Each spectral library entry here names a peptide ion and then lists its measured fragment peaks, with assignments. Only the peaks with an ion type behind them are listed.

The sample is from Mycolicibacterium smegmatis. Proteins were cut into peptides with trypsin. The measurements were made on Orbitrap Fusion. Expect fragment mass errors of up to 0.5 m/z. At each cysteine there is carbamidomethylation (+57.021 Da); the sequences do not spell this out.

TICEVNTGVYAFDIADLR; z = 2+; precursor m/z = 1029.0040
136.07 [56.6][imm Y] 175.15 [85.7][y1]
187.11 [63.8][a2] 197.11 [31.9][b2-H2O]
215.18 [43.0][b2] 288.20 [100.0][y2]
375.16 [39.8][b3] 474.22 [32.1][y4]
504.13 [37.3][b4] 587.38 [87.9][y5]
702.38 [35.8][y6] 920.51 [42.9][y8]
1083.65 [76.9][y9] 1084.55 [30.7][y9 13C]
1239.69 [56.9][y11] 1340.70 [53.0][y12]
Probability correct: 99%

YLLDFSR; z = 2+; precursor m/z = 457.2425
120.20 [53.7][imm F] 157.10 [7.9][y1-H2O]
158.12 [11.0][y1-NH3] 175.12 [40.7][y1]
244.21 [5.0][y2-H2O] 245.15 [18.9][y2-NH3]
249.13 [96.0][a2] 277.17 [10.8][b2]
392.19 [8.6][y3-NH3] 409.21 [77.5][y3]
410.10 [14.7][y3 13C] 506.32 [16.9][y4-H2O]
524.31 [35.3][y4] 525.22 [9.2][y4 13C]
620.38 [5.3][y5-NH3] 637.35 [100.0][y5]
638.40 [22.6][y5 13C] 750.39 [22.3][y6]
751.49 [4.8][y6 13C]
Probability correct: 99%